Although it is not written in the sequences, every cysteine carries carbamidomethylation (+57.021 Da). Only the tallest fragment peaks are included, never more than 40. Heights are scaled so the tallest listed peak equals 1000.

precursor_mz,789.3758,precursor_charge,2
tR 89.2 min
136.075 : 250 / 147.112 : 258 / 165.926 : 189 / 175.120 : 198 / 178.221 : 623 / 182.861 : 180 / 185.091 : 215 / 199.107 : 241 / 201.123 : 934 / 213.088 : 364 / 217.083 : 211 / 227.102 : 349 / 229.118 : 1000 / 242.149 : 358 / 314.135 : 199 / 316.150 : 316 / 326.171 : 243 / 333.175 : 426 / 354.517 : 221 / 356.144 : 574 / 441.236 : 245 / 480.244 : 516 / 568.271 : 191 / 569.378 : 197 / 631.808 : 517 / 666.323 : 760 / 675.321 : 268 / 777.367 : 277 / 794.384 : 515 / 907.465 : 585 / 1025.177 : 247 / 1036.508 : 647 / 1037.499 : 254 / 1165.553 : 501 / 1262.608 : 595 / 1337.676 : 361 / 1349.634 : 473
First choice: VESPEEIQWFADK [very high]
Chemical formula: C72H104N16O24 | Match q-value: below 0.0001 | Observed mass: 1576.737 Da | Order taken from the database: V1-E2, A11-D12
Interpreted peaks: 147.112: y1; 185.091: internal SP; 199.107: internal PE-CO; 201.123: a2; 217.083: internal ES; 227.102: internal PE; 229.118: b2; 242.149: internal IQ; 314.135: internal ESP; 316.150: b3; 333.175: y3; 356.144: internal PEE; 480.244: y4; 631.808: y10++; 666.323: y5; 675.321: y11++; 794.384: y6; 907.465: y7; 1036.508: y8; 1165.553: y9; 1262.608: y10; 1349.634: y11

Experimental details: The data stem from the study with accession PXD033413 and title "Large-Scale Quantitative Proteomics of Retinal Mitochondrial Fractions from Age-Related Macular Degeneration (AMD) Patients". The material is from Homo sapiens. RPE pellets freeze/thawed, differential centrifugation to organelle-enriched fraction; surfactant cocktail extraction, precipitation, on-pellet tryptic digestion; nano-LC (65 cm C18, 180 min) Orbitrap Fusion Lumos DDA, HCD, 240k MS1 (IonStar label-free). The sample: material: retinal pigment epithelium, organelle-enriched fraction; clinical group: no AMD (Minnesota Grading System stage 1). Proteins were subjected to digestion with trypsin. MS/MS acquired on Orbitrap Fusion Lumos.